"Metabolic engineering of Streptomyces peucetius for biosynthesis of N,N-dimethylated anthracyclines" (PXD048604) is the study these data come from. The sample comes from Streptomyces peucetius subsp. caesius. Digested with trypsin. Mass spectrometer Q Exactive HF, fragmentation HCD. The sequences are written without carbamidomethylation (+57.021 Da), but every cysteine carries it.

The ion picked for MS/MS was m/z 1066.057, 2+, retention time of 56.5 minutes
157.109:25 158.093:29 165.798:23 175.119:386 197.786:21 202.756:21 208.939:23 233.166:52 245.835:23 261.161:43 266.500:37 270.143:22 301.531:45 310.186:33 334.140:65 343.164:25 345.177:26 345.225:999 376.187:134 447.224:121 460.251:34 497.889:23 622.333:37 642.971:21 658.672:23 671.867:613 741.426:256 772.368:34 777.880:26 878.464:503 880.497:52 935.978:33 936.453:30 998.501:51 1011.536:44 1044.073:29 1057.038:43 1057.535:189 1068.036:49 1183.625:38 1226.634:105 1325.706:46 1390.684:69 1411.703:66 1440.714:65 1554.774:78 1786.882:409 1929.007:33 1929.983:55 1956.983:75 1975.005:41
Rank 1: IFDALNDVSQMRPAIDAVR, 99%
PTMs: none | Molecular formula: C92H151N27O29S | Theoretical neutral mass: 2130.0892 Da | Share of listed intensity explained: 84% | Bond coverage: 9 of 18 | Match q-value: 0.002 | From protein: Pyruvate carboxylase (OGH68_01335, A0ABY6HZW2) | Protein positions: 638-656 | Order not fixed by the main ion series: I1-F2, L5-D7, S9-R12, P13-I15, A17-V18
Ion assignments: y3 (345.225) | y12(2+) (671.867) | y16(2+) (878.464) | b16 (1786.882) | y1 (175.119) | y7 (741.426) | precursor-NH3(2+) (1057.535) | b3 (376.187) | b4 (447.224) | y11-NH3 (1226.634) | y14-NH3 (1554.774) | b18 (1956.983) | b12 (1390.684) | internal FDA (334.140) | y8-NH3 (880.497) | a2 (233.166) | y12-NH3 (1325.706) | y9-NH3 (1011.536) | precursor-H2O(2+) (1057.038) | b2 (261.161) | y11(2+) (622.333) | y4 (460.251) | y17(2+) (935.978) | y1-NH3 (158.093) | y1-H2O (157.109) | internal LND (343.164)